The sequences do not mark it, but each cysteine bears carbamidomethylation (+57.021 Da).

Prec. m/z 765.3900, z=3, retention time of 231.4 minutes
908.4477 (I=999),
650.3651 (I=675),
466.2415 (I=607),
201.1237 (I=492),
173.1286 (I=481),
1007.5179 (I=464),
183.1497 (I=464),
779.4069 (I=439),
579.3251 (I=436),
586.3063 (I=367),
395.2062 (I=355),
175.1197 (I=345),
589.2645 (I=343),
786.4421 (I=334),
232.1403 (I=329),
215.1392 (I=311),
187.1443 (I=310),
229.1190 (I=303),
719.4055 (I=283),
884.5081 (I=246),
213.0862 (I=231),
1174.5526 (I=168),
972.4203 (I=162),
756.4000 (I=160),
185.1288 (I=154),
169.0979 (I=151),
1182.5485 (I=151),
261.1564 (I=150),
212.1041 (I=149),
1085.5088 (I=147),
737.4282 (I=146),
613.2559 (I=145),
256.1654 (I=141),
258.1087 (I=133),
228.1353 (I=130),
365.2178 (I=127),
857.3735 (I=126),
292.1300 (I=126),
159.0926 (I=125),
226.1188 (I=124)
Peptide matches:
  LAAAQMPAYQELVEEAIAYGR 99%
Elemental formula: C102H160N26O32S
Matched intensity: 61%
Protein: Transaldolase (TALDO1, P37837)
Position in protein: 50-70
Taxon: Homo sapiens
Order not shown by the fragments: L1-A2, A4-M6, P7-E11
Peaks accounted for: int PA = 169.0979, y1 = 175.1197, b2 = 185.1288, int VE-CO = 201.1237, int VE = 229.1190, y2 = 232.1403, b3 = 256.1654, int QE = 258.1087, int YQ = 292.1300, y3 = 395.2062, y4 = 466.2415, y5 = 579.3251, b6 = 586.3063, int PAYQE = 589.2645, y6 = 650.3651, y7 = 779.4069, y8 = 908.4477, y9 = 1007.5179, b11 = 1174.5526

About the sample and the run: The sample was prepared from Homo sapiens. Sample details: material: colon mucosa biopsy (sigmoid); clinical group: ulcerative colitis (non-inflamed tissue); method: nanoLC C18, Q Exactive Plus, positive DDA, label-free. Fragmentation was carried out by HCD.